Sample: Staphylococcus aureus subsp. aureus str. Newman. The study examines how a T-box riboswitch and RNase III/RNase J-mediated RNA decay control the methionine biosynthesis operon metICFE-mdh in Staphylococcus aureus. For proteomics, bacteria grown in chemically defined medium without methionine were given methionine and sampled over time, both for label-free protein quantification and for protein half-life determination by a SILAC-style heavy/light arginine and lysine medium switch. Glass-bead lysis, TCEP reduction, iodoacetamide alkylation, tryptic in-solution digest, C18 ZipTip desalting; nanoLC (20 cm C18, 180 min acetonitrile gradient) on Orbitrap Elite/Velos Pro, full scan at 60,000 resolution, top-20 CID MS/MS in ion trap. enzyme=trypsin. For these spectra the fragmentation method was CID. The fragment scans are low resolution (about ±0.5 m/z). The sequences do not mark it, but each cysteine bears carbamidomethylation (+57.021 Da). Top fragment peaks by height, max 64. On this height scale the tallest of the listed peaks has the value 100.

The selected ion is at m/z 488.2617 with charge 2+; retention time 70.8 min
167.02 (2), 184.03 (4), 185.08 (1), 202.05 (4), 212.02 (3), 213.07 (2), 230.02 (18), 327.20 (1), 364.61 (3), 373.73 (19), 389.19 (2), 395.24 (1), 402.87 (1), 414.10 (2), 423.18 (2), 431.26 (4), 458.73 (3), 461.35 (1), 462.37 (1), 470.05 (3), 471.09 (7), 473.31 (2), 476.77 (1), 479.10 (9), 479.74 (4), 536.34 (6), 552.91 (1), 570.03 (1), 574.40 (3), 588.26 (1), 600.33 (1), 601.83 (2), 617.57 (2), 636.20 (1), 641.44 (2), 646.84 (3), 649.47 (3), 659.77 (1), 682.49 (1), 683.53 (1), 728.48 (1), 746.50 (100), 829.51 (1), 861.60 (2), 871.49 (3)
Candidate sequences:
  NDPIFLEK, confident, 99%
Modifications: none | Molecular formula: C45H70N10O14 | Theoretical neutral mass: 974.5073 Da | Share of listed intensity explained: 71% | Bonds covered: 5 of 7 | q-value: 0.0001 | Protein: Lipoprotein (NWMN_0428, A0A0H3K722) | Protein positions: 205-212 | Protein's organism: Staphylococcus aureus | Stretches of unproven order: L6-K8
What each peak is: 202.05 [a2], 212.02 [b2-H2O], 230.02 [b2], 373.73 [y6++], 389.19 [y3], 431.26 [y7++], 479.10 [p-H2O++], 536.34 [y4], 649.47 [y5], 746.50 [y6]